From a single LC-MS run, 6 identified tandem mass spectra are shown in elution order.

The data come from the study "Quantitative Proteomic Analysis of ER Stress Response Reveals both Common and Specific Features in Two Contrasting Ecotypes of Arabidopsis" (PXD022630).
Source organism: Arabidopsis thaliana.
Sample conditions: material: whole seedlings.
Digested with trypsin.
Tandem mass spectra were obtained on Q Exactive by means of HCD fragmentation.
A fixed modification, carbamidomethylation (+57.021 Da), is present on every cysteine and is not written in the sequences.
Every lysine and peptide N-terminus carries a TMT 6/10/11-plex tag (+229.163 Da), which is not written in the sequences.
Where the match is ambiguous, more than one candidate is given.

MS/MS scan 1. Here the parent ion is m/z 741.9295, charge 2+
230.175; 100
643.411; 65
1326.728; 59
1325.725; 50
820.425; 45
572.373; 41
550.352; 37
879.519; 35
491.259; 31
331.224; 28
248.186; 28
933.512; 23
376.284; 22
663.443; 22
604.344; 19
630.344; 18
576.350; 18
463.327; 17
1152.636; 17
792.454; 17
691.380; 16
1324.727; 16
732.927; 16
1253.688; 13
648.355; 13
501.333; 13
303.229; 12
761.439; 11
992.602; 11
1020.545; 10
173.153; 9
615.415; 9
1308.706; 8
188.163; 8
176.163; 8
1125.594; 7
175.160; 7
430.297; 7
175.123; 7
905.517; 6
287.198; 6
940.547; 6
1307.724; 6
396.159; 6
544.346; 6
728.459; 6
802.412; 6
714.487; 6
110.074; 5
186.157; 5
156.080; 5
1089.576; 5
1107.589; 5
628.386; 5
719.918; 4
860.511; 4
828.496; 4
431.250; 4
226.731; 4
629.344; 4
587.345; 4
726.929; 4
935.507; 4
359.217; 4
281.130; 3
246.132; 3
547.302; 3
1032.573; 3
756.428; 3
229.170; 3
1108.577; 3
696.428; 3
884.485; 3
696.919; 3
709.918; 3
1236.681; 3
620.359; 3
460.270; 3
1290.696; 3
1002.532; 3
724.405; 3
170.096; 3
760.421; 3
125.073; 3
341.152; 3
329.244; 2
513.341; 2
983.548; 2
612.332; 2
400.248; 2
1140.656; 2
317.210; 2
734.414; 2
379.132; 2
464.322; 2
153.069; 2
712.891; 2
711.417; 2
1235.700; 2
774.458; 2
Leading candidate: TCISEISSK
ID confidence: very strong
Chemical formula: C57[13C]8H113N13[15N]2O21S | Monoisotopic mass: 1481.8165 Da
Ions assigned: 376.284 is y1 +K | 550.352 is y3 +SS | 663.443 is y4 +I | 879.519 is y6 +SE | 992.602 is y7 +I | 1152.636 is y8 +C | 331.224 is b1 +T | 491.259 is b2 +C | 604.344 is b3 +I | 691.380 is b4 +S | 820.425 is b5 +E | 933.512 is b6 +I | 1020.545 is b7 +S | 1107.589 is b8 +S | 802.412 is b5-H2O | 1002.532 is b7-H2O | 1089.576 is b8-H2O | 303.229 is a1 | 576.350 is a3 | 905.517 is a6 | 732.927 is precursor-H2O^2+ | 230.175 is whole tag | 1108.577 is b8 isotope

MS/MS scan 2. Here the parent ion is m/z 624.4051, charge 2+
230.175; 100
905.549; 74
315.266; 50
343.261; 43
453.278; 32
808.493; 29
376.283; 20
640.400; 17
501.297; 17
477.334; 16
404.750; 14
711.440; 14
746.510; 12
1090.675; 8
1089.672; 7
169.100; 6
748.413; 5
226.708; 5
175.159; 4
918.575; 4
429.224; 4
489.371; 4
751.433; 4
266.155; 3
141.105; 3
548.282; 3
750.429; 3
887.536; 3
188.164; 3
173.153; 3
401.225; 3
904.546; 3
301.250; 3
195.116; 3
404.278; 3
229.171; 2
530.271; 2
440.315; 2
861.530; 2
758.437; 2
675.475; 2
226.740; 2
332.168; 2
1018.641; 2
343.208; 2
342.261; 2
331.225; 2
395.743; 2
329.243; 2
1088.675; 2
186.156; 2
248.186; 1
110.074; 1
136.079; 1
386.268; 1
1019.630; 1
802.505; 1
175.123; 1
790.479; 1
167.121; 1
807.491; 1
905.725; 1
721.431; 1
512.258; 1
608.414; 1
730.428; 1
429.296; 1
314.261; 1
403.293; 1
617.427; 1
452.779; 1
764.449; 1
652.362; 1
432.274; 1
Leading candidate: IPPAYTK
ID confidence: very strong
Chemical formula: C54[13C]8H100N10[15N]2O14 | Monoisotopic mass: 1246.7691 Da
Ions assigned: 376.283 is y1 +K | 477.334 is y2 +T | 640.400 is y3 +Y | 711.440 is y4 +A | 808.493 is y5 +P | 404.750 is y5^2+ | 905.549 is y6 +P | 453.278 is y6^2+ | 343.261 is b1 +I | 440.315 is b2 +P | 608.414 is b4 +PA | 790.479 is y5-H2O | 395.743 is y5-H2O^2+ | 887.536 is y6-H2O | 315.266 is a1 | 141.105 is internal PA-CO | 167.121 is internal PP-CO | 169.100 is internal PA | 195.116 is internal PP | 266.155 is internal PPA | 332.168 is internal PAY | 429.224 is internal PPAY | 530.271 is internal PPAYT | 136.079 is Y immonium | 230.175 is whole tag

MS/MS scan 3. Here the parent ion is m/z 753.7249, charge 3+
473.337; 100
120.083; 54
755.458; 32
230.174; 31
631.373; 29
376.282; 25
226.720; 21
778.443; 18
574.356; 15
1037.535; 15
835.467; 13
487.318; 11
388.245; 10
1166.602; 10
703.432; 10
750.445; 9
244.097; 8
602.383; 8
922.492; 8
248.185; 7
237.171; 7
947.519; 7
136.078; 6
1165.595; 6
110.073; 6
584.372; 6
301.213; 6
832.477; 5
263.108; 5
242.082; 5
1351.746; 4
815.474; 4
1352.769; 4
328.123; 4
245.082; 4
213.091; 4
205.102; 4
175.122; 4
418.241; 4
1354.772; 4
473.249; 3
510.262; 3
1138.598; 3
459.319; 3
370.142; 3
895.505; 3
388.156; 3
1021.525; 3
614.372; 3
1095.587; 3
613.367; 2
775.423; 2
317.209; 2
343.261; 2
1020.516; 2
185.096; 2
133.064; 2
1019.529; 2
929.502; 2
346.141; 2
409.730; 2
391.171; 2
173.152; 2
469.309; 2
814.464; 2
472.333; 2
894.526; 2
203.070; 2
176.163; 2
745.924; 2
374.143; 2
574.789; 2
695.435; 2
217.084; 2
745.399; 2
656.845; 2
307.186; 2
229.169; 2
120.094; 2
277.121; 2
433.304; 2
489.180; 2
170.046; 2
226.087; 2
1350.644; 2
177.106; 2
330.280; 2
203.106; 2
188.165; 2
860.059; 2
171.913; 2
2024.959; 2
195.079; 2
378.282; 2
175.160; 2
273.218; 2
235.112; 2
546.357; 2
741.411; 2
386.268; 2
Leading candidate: ASVSGFGSDQFDETEPK
ID confidence: very strong
Chemical formula: C93[13C]8H153N21[15N]2O35 | Monoisotopic mass: 2258.1109 Da
Ions assigned: 376.282 is y1 +K | 473.337 is y2 +P | 237.171 is y2^2+ | 602.383 is y3 +E | 703.432 is y4 +T | 832.477 is y5 +E | 947.519 is y6 +D | 301.213 is b1 +A | 388.245 is b2 +S | 487.318 is b3 +V | 574.356 is b4 +S | 631.373 is b5 +G | 778.443 is b6 +F | 835.467 is b7 +G | 922.492 is b8 +S | 1037.535 is b9 +D | 1165.595 is b10 +Q | 584.372 is y3-H2O | 814.464 is y5-H2O | 929.502 is y6-H2O | 469.309 is b3-H2O | 613.367 is b5-H2O | 1019.529 is b9-H2O | 273.218 is a1 | 459.319 is a3 | 546.357 is a4 | 750.445 is a6 | 177.106 is internal GF-CO | 203.070 is internal SD | 205.102 is internal GF | 217.084 is internal DE-CO | 235.112 is internal FD-CO | 244.097 is internal DQ | 245.082 is internal DE | 263.108 is internal FD | 388.156 is internal GSDQ | 391.171 is internal DQF | 120.083 is F immonium | 230.174 is whole tag | 1020.516 is b9-H2O isotope | 1021.525 is b9-H2O 2nd isotope

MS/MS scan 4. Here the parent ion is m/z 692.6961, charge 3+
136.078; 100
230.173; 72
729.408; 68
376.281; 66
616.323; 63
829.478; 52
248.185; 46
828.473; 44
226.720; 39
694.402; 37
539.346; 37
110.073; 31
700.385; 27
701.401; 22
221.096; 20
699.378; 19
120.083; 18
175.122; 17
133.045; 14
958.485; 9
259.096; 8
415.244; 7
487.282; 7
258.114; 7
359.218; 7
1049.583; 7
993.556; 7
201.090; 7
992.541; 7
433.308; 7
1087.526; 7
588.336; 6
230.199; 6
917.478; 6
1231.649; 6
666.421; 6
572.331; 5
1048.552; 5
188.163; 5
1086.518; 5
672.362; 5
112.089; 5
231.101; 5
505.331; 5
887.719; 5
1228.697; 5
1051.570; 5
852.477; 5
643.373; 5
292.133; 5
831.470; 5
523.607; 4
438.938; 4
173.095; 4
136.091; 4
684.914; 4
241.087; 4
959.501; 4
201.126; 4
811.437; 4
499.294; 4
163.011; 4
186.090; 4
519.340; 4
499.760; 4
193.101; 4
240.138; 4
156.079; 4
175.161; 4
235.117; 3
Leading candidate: EGAEIVYGAEECYK
ID confidence: very strong
Chemical formula: C86[13C]8H144N18[15N]2O30S | Monoisotopic mass: 2075.0287 Da
Ions assigned: 376.281 is y1 +K | 539.346 is y2 +Y | 699.378 is y3 +C | 359.218 is b1 +E | 487.282 is b3 +GA | 616.323 is b4 +E | 729.408 is b5 +I | 828.473 is b6 +V | 588.336 is a4 | 258.114 is internal GAE | 292.133 is internal YGA | 133.045 is C(cam) immonium | 136.078 is Y immonium | 230.173 is whole tag

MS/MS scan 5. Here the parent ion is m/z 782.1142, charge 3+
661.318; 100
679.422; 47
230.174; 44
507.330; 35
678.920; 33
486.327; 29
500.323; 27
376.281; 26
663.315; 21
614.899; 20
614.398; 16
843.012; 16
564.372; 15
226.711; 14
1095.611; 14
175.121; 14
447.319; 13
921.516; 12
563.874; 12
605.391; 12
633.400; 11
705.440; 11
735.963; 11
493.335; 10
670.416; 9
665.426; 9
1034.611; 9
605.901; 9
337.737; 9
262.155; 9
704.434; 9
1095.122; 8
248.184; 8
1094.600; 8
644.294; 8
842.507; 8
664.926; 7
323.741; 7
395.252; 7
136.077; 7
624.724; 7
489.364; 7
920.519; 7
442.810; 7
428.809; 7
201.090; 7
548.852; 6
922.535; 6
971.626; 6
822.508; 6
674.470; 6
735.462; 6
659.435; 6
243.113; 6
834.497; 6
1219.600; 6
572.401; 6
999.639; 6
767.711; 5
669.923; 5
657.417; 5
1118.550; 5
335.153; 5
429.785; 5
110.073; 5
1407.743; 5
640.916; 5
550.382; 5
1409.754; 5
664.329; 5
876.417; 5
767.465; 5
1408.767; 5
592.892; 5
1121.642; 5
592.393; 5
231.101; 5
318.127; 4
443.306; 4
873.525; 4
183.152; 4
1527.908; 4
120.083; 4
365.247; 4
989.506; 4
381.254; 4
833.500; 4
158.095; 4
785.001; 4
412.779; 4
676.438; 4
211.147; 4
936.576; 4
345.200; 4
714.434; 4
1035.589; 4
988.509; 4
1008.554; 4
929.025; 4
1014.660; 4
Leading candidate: SKPLELTEIVDPTQCR
ID confidence: very strong
Chemical formula: C96[13C]8H176N24[15N]2O32S | Monoisotopic mass: 2343.2874 Da
Ions assigned: 175.121 is y1 +R | 335.153 is y2 +C | 661.318 is y5 +PTQ | 988.509 is y8 +IVD | 674.470 is b2 +SK | 337.737 is b2^2+ | 442.810 is b4^2+ +PL | 507.330 is b5^2+ +E | 563.874 is b6^2+ +L | 614.398 is b7^2+ +T | 678.920 is b8^2+ +E | 735.462 is b9^2+ +I | 785.001 is b10^2+ +V | 842.507 is b11^2+ +D | 158.095 is y1-NH3 | 318.127 is y2-NH3 | 644.294 is y5-NH3 | 605.391 is b7-H2O^2+ | 833.500 is b11-H2O^2+ | 230.174 is whole tag | 443.306 is b4^2+ isotope | 564.372 is b6^2+ isotope | 605.901 is b7-H2O^2+ isotope | 614.899 is b7^2+ isotope | 679.422 is b8^2+ isotope | 989.506 is y8 isotope

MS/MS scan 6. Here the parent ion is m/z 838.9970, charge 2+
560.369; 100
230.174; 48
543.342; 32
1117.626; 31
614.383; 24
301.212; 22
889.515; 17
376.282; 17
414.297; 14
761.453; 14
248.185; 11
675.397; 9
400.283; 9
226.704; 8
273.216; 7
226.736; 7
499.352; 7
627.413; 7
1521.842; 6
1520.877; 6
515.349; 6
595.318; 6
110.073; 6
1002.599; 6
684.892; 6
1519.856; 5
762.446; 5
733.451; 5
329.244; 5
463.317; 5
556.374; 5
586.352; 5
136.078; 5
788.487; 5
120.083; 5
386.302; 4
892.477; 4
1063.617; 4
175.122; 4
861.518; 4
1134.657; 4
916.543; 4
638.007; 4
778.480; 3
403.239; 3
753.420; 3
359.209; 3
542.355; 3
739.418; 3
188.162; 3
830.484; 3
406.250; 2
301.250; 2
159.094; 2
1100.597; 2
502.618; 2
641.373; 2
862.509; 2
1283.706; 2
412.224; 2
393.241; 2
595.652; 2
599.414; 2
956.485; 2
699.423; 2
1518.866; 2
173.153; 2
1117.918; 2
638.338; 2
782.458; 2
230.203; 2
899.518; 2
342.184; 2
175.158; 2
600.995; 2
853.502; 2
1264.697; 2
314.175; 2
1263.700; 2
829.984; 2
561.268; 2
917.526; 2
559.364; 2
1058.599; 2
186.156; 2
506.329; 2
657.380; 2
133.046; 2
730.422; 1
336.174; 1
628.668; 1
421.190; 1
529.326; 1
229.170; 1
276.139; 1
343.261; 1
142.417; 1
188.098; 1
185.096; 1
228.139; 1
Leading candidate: ALEAFQLDPSK
ID confidence: very strong
Chemical formula: C71[13C]8H127N15[15N]2O22 | Monoisotopic mass: 1675.9551 Da
Ions assigned: 376.282 is y1 +K | 463.317 is y2 +S | 560.369 is y3 +P | 675.397 is y4 +D | 788.487 is y5 +L | 916.543 is y6 +Q | 1063.617 is y7 +F | 1134.657 is y8 +A | 1263.700 is y9 +E | 301.212 is b1 +A | 414.297 is b2 +L | 543.342 is b3 +E | 614.383 is b4 +A | 761.453 is b5 +F | 889.515 is b6 +Q | 1002.599 is b7 +L | 1117.626 is b8 +D | 542.355 is y3-H2O | 657.380 is y4-H2O | 899.518 is y6-NH3 | 1100.597 is b8-NH3 | 1283.706 is b10-H2O | 273.216 is a1 | 386.302 is a2 | 515.349 is a3 | 733.451 is a5 | 861.518 is a6 | 829.984 is precursor-H2O^2+ | 830.484 is precursor-NH3^2+ | 185.096 is internal PS | 276.139 is internal FQ | 314.175 is internal LEA | 120.083 is F immonium | 230.174 is whole tag | 762.446 is b5 isotope | 862.509 is a6 isotope | 1264.697 is y9 isotope